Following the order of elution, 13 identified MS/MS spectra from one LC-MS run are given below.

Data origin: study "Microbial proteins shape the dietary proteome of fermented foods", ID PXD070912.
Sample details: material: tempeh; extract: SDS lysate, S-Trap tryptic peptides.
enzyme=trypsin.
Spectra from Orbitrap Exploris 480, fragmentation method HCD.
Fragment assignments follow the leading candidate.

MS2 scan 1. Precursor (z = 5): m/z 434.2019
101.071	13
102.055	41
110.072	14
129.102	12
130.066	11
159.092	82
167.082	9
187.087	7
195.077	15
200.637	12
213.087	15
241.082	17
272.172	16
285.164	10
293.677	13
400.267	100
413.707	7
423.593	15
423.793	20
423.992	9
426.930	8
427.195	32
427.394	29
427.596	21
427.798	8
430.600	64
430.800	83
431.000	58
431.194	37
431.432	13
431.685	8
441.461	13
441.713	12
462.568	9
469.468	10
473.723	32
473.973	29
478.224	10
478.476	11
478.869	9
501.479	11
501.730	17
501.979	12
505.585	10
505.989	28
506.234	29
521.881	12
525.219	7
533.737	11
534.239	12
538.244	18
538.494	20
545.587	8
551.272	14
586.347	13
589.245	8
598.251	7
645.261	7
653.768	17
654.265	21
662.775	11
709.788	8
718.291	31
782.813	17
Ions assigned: 400.267 is y3; 200.637 is y3^2+; 586.347 is y4; 293.677 is y4^2+; 551.272 is y8^2+; 462.568 is y10^3+; 505.585 is y11^3+; 533.737 is b8^2+; 598.251 is b9^2+; 662.775 is b10^2+; 129.102 is y1-H2O; 285.164 is y4-NH3^2+; 241.082 is b2-NH3; 525.219 is b8-NH3^2+; 589.245 is b9-H2O^2+; 653.768 is b10-H2O^2+; 654.265 is b10-NH3^2+; 718.291 is b11-NH3^2+; 782.813 is b12-NH3^2+; 101.071 is a1; 430.600 is prec-H2O^5+; 430.800 is prec-NH3^5+; 102.055 is immonium E; 110.072 is immonium H; 159.092 is immonium W; 431.000 is prec-NH3^5+ iso1; 534.239 is b8^2+ iso1
Candidate peptides: {"QEEEHEQREEQEWPRK": "very likely"}
Precursor mass error: +0.2 ppm | Bond coverage: 7 of 15 | Residues the ladder does not order: Q1-H5, Q7-R8, Q11-E12, P14-K16

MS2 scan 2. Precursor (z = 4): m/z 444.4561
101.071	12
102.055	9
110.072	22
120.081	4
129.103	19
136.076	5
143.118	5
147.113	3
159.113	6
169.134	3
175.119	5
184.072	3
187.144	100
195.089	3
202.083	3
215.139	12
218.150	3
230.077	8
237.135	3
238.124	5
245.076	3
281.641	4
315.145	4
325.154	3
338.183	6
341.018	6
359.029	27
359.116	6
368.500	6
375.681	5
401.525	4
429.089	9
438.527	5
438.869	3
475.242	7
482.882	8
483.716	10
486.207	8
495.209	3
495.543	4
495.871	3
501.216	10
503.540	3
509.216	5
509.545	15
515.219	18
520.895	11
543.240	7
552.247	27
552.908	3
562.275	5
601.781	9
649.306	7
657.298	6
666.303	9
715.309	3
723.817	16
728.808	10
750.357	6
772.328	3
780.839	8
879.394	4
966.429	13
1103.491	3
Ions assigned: 175.119 is y1; 338.183 is y2; 475.242 is y3; 238.124 is y3^2+; 562.275 is y4; 281.641 is y4^2+; 649.306 is y5; 325.154 is y5^2+; 750.357 is y6; 375.681 is y6^2+; 879.394 is y7; 966.429 is y8; 483.716 is y8^2+; 1103.491 is y9; 552.247 is y9^2+; 368.500 is y9^3+; 601.781 is y10^2+; 401.525 is y10^3+; 666.303 is y11^2+; 723.817 is y12^2+; 482.882 is y12^3+; 780.839 is y13^2+; 520.895 is y13^3+; 215.139 is b2; 543.240 is y9-H2O^2+; 657.298 is y11-H2O^2+; 715.309 is y12-NH3^2+; 772.328 is y13-NH3^2+; 187.144 is a2; 202.083 is internal-ND-CO; 230.077 is internal-ND; 237.135 is internal-VH; 245.076 is internal-DE; 102.055 is immonium E; 110.072 is immonium H; 136.076 is immonium Y
Candidate peptides: {"TLNDEVHSETSSHYR": "near certain"}
Precursor mass error: +2.0 ppm | Bond coverage: 13 of 14 | Residues the ladder does not order: T1-L2

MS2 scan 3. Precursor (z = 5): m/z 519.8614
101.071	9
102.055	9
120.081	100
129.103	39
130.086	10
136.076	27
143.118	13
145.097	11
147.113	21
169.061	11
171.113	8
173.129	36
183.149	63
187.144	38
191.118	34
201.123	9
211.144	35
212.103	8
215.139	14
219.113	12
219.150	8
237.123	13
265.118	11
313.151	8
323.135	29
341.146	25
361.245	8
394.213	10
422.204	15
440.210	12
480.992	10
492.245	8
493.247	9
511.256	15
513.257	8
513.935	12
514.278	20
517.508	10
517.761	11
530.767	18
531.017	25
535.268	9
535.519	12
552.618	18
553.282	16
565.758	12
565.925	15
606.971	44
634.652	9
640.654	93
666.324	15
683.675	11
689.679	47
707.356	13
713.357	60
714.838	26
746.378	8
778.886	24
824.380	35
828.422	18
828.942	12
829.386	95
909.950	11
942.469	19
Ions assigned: 147.113 is y1; 361.245 is y3; 553.282 is y9^2+; 714.838 is y12^2+; 778.886 is y13^2+; 828.422 is y14^2+; 552.618 is y14^3+; 909.950 is y15^2+; 606.971 is y15^3+; 640.654 is y16^3+; 689.679 is y17^3+; 713.357 is y18^3+; 746.378 is y19^3+; 129.103 is y1-H2O; 130.086 is y1-NH3; 169.061 is b2-H2O; 341.146 is b4-H2O; 440.210 is b5-H2O; 511.256 is b6-H2O; 102.055 is a1; 143.118 is internal-VA-CO; 171.113 is internal-VA; 173.129 is internal-TV-CO; 187.144 is internal-TL-CO; 191.118 is internal-AF-CO; 201.123 is internal-TV; 215.139 is internal-TL; 219.113 is internal-AF; 237.123 is internal-TY-CO; 265.118 is internal-TY; 120.081 is immonium F; 136.076 is immonium Y
Candidate peptides: {"EGATVAFTYVKGHEDRDKDDTLK": "near certain"}
Precursor mass error: +3.6 ppm | Bond coverage: 11 of 22 | Residues the ladder does not order: E1-T4, G12-E14, D15-D20, T21-L22

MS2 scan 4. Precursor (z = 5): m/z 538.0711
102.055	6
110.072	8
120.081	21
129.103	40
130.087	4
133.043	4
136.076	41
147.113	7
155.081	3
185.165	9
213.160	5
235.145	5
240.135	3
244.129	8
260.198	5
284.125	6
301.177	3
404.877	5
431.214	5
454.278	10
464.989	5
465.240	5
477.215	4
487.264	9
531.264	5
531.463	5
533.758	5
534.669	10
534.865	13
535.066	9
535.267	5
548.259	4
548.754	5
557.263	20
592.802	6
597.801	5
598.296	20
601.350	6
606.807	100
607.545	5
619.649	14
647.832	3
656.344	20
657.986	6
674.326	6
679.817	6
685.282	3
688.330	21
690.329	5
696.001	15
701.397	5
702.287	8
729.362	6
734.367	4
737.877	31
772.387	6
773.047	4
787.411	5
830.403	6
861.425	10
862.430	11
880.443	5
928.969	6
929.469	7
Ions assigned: 147.113 is y1; 260.198 is y2; 454.278 is y4; 601.350 is y5; 301.177 is y5^2+; 404.877 is y10^3+; 656.344 is y11^2+; 787.411 is y13^2+; 880.443 is y15^2+; 928.969 is y16^2+; 619.649 is y16^3+; 734.367 is y19^3+; 772.387 is y20^3+; 244.129 is b2; 830.403 is b7; 557.263 is b10^2+; 688.330 is b12^2+; 657.986 is b17^3+; 696.001 is b18^3+; 129.103 is y1-H2O; 130.087 is y1-NH3; 598.296 is y10-NH3^2+; 647.832 is y11-NH3^2+; 685.282 is b6-NH3; 548.259 is b10-H2O^2+; 548.754 is b10-NH3^2+; 679.817 is b12-NH3^2+; 534.669 is prec-NH3^5+; 155.081 is internal-PG; 284.125 is internal-PGE; 102.055 is immonium E; 110.072 is immonium H; 120.081 is immonium F; 136.076 is immonium Y; 534.865 is prec-NH3^5+ iso1; 535.066 is prec-NH3^5+ iso2; 535.267 is prec-NH3^5+ iso3; 929.469 is y16^2+ iso1
Candidate peptides: {"KDQNSEKPGEVYVPRDENFGHLK": "near certain"}
Precursor mass error: +1.6 ppm | Bond coverage: 13 of 22 | Residues the ladder does not order: K1-D2, S5-K7, G9-E10, V11-Y12, P14-E17, G20-H21

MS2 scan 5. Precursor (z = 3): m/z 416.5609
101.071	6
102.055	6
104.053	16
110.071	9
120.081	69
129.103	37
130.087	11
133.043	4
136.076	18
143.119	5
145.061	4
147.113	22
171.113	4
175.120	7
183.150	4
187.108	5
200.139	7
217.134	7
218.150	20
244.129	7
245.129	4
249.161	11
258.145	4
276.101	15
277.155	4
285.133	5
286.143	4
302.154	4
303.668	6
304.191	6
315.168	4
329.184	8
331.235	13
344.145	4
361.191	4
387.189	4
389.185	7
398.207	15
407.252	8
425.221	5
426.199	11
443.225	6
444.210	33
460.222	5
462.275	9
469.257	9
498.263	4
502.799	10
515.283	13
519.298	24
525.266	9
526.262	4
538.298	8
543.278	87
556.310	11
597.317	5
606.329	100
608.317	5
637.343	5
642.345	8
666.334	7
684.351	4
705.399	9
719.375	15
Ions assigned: 147.113 is y1; 218.150 is y2; 331.235 is y3; 462.275 is y4; 519.298 is y5; 606.329 is y6; 303.668 is y6^2+; 705.399 is y7; 200.139 is b2; 329.184 is b3; 444.210 is b4; 543.278 is b5; 642.345 is b6; 129.103 is y1-H2O; 130.087 is y1-NH3; 426.199 is b4-H2O; 525.266 is b5-H2O; 515.283 is a5; 145.061 is internal-SG; 187.108 is internal-VS; 244.129 is internal-VSG; 276.101 is internal-SGM; 302.154 is internal-GML; 344.145 is internal-EDV; 389.185 is internal-SGML; 102.055 is immonium E; 104.053 is immonium M
Candidate peptides: {"KAEDVVSGMLAK": "near certain"}
Precursor mass error: +1.4 ppm | Bond coverage: 10 of 11 | Residues the ladder does not order: K1-A2

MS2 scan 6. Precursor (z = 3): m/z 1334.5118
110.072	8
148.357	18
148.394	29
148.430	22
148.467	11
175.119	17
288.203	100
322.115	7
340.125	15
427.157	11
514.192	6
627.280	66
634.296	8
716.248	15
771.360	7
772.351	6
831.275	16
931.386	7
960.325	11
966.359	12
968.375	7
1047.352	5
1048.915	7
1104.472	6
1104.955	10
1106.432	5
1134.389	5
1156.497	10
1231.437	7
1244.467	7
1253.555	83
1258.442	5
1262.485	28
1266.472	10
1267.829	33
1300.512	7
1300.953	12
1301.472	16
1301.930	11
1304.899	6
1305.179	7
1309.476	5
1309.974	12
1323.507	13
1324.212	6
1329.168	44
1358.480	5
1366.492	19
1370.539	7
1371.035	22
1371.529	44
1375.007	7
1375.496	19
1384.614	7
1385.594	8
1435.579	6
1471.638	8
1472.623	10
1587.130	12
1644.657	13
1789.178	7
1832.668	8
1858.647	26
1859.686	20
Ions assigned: 175.119 is y1; 288.203 is y2; 634.296 is y5; 771.360 is y6; 931.386 is y7; 1156.497 is y9; 1253.555 is y10; 627.280 is y10^2+; 1384.614 is y11; 1471.638 is y12; 1104.472 is y18^2+; 1370.539 is y22^2+; 340.125 is b3; 427.157 is b4; 514.192 is b5; 716.248 is b7; 831.275 is b8; 960.325 is b9; 1047.352 is b10; 1134.389 is b11; 1262.485 is b12; 1309.476 is b23^2+; 1375.007 is b24^2+; 322.115 is b3-H2O; 1244.467 is b12-H2O; 1300.953 is b23-NH3^2+; 1366.492 is b24-NH3^2+; 110.072 is immonium H; 1309.974 is b23^2+ iso1
Candidate peptides: {"SDHSSSDDESSKPC[+57.0215]C[+57.0215]DLC[+57.0215]MC[+57.0215]TASMPPQC[+57.0215]HC[+57.0215]ADIR": "near certain"}
Precursor mass error: +4.0 ppm | Bond coverage: 19 of 33 | Residues the ladder does not order: S1-H3, S6-D7, P13-D16, L17-A22, P26-Q27, C30-D32

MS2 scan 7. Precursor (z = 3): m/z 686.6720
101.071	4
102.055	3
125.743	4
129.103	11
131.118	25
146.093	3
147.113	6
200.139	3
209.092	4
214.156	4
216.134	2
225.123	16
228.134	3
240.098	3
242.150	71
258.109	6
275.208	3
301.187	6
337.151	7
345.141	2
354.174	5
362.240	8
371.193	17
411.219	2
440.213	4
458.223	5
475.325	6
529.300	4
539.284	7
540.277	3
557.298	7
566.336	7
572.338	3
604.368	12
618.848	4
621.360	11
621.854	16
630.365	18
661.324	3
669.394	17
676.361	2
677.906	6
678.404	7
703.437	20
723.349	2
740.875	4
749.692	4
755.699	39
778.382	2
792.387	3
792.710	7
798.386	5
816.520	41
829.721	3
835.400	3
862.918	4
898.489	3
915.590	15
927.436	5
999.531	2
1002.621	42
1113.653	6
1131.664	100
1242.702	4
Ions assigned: 147.113 is y1; 301.187 is y3; 572.338 is y6; 999.531 is y11; 228.134 is b2; 129.103 is y1-H2O; 242.150 is y5-H2O^2+; 200.139 is a2; 101.071 is immonium Q
Candidate peptides: {"NLANNM[+15.9949]GQSLNAGNAASLPGK": "very likely"}
Precursor mass error: -0.9 ppm | Bond coverage: 5 of 20 | Residues the ladder does not order: N1-L2, A3-L10, N11-A15, A16-L18, P19-G20
Apparently also in the isolation window: LQESVIVEISKK (2+, m/z 686.91): 275.208 is y2; 362.240 is y3; 371.193 is b3; 458.223 is b4; 475.325 is y4; 604.368 is y5; 703.437 is y6; 816.520 is y7; 898.489 is b8; 915.590 is y8; 1002.621 is y9; 1131.664 is y10

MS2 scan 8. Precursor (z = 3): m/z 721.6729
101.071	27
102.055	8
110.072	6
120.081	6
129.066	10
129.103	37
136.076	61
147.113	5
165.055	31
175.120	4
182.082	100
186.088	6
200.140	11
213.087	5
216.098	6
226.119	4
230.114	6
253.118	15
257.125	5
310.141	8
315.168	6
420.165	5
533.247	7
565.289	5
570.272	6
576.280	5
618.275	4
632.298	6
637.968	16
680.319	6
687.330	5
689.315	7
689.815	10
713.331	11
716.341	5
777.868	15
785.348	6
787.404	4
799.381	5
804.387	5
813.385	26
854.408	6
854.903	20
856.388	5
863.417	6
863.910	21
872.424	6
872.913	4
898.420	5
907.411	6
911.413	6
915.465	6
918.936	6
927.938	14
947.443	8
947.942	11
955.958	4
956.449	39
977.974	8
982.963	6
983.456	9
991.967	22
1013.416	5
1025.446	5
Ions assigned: 182.082 is y1; 253.118 is y2; 310.141 is y3; 200.140 is b2; 315.168 is b3; 785.348 is b7; 856.388 is b8; 863.417 is b16^2+; 955.958 is b18^2+; 854.408 is b16-H2O^2+; 854.903 is b16-NH3^2+; 918.936 is b17-NH3^2+; 947.443 is b18-NH3^2+; 982.963 is b19-NH3^2+; 257.125 is internal-AQG; 101.071 is immonium Q; 102.055 is immonium E; 136.076 is immonium Y; 947.942 is b18-NH3^2+ iso1
Candidate peptides: {"AKDYGSYAQGRINEATQGAY": "very likely"}
Precursor mass error: -2.8 ppm | Bond coverage: 8 of 19 | Residues the ladder does not order: A1-K2, Y4-Y7, Q9-T16

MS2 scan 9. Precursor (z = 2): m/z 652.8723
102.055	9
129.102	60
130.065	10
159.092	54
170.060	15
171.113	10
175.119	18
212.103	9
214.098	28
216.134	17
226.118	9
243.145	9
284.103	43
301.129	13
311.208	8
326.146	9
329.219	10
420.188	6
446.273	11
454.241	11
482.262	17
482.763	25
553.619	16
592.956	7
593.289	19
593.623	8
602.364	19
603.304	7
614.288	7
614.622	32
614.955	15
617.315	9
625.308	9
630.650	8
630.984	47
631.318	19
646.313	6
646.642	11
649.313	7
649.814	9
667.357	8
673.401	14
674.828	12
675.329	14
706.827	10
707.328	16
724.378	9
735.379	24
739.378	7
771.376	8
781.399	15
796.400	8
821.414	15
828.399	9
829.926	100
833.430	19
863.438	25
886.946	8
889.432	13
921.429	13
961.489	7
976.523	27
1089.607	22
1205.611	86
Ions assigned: 175.119 is y1; 735.379 is y6; 863.438 is y7; 976.523 is y8; 1089.607 is y9; 216.134 is b2; 329.219 is b3; 311.208 is b3-H2O; 102.055 is immonium E
Candidate peptides: {"SKLLQGIENFR": "very likely"}
Precursor mass error: +4.0 ppm | Bond coverage: 5 of 10 | Residues the ladder does not order: S1-K2, G6-F10

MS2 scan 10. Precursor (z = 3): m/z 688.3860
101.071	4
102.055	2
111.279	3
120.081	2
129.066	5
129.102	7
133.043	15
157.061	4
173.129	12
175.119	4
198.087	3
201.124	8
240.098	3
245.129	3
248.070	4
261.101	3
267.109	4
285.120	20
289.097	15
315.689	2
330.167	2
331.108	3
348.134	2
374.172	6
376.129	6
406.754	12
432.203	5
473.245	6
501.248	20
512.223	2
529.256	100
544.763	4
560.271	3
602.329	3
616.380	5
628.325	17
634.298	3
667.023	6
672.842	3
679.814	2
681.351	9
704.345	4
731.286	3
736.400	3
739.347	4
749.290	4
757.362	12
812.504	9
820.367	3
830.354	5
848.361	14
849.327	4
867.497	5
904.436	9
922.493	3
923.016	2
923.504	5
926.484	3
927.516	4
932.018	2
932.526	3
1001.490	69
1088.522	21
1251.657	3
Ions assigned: 175.119 is y1; 616.380 is y5; 812.504 is y7; 406.754 is y7^2+; 927.516 is y8; 867.497 is y15^2+; 932.018 is y16^2+; 201.124 is b2; 330.167 is b3; 926.484 is b8; 1251.657 is b11; 923.016 is y16-H2O^2+; 923.504 is y16-NH3^2+; 173.129 is a2; 102.055 is immonium E; 932.526 is y16^2+ iso1
Candidate peptides: {"TVEPIKEEPLDPVAEKLR": "very likely"}
Precursor mass error: +2.5 ppm | Bond coverage: 7 of 17 | Residues the ladder does not order: T1-V2, P4-E8, P9-L10, P12-V13, A14-L17

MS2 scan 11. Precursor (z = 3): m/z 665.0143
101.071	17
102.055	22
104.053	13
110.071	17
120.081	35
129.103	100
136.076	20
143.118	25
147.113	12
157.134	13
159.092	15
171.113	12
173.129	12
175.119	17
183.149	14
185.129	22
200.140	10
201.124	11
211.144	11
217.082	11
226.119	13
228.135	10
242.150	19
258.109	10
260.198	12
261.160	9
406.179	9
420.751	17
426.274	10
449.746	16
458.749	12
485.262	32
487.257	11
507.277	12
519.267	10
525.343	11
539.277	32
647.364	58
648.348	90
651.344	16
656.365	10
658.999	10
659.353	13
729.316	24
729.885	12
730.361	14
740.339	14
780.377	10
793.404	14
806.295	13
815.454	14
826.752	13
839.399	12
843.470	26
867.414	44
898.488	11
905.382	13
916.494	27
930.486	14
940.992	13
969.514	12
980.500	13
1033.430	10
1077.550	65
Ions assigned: 260.198 is y2; 651.344 is y5; 780.377 is y6; 867.414 is y7; 980.500 is y8; 1077.550 is y9; 539.277 is y9^2+; 815.454 is b7; 916.494 is b8; 458.749 is b8^2+; 507.277 is b9^2+; 839.399 is y14-NH3^2+; 898.488 is b8-H2O; 449.746 is b8-H2O^2+; 101.071 is immonium Q; 102.055 is immonium E; 104.053 is immonium M; 120.081 is immonium F
Candidate peptides: {"KGLKEQMTPLSEFEDKL": "very likely"}
Precursor mass error: -1.4 ppm | Bond coverage: 7 of 16 | Residues the ladder does not order: K1-M7, F13-D15, K16-L17

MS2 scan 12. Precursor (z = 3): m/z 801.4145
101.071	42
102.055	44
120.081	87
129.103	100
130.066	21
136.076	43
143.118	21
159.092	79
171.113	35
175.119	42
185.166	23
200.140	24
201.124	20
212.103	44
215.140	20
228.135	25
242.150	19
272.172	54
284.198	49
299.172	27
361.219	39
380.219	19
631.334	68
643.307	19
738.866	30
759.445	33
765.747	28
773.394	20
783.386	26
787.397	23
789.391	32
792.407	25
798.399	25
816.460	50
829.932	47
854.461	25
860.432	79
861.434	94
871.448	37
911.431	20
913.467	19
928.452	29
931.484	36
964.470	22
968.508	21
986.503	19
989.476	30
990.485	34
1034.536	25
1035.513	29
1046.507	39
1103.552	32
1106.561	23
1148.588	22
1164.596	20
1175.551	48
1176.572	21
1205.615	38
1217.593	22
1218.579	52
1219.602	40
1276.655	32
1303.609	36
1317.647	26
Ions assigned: 175.119 is y1; 361.219 is y3; 759.445 is y7; 380.219 is y7^2+; 816.460 is y8; 931.484 is y9; 1046.507 is y10; 1175.551 is y11; 1303.609 is y12; 986.503 is b11; 913.467 is y9-H2O; 643.307 is y12-H2O^2+; 1034.536 is y20-H2O^2+; 1164.596 is y23-NH3^2+; 968.508 is b11-H2O; 228.135 is internal-GVA; 101.071 is immonium Q; 102.055 is immonium E
Candidate peptides: {"GTSAVEGVATLIQEDDGPTTVSVR": "very likely"}
Precursor mass error: +10.2 ppm | Bond coverage: 9 of 23 | Residues the ladder does not order: G1-L11, P18-V21, S22-V23

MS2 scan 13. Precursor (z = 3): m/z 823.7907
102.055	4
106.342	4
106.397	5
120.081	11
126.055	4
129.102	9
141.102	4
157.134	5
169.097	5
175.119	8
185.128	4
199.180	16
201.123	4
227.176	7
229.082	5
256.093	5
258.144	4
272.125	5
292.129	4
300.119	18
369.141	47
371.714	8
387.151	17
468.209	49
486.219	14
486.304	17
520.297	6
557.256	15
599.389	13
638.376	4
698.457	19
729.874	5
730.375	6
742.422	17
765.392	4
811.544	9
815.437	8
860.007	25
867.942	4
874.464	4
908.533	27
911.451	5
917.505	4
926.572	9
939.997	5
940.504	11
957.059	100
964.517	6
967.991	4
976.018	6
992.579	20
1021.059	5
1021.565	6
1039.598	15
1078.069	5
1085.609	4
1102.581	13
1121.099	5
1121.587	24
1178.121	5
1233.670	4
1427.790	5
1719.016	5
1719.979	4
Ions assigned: 175.119 is y1; 486.304 is y4; 599.389 is y5; 698.457 is y6; 811.544 is y7; 926.572 is y8; 1719.016 is y15; 860.007 is y15^2+; 908.533 is y16^2+; 957.059 is y17^2+; 992.579 is y18^2+; 229.082 is b2; 300.119 is b3; 387.151 is b4; 486.219 is b5; 557.256 is b6; 369.141 is b4-H2O; 468.209 is b5-H2O; 272.125 is a3; 141.102 is internal-AP-CO; 169.097 is internal-AP; 258.144 is internal-ASV; 102.055 is immonium E
Candidate peptides: {"[+42.0106]-ADASVAPPPPLKDELDIVIPTIR": "near certain"}
Precursor mass error: -1.0 ppm | Bond coverage: 13 of 22 | Residues the ladder does not order: A1-D2, P9-L15, P20-I22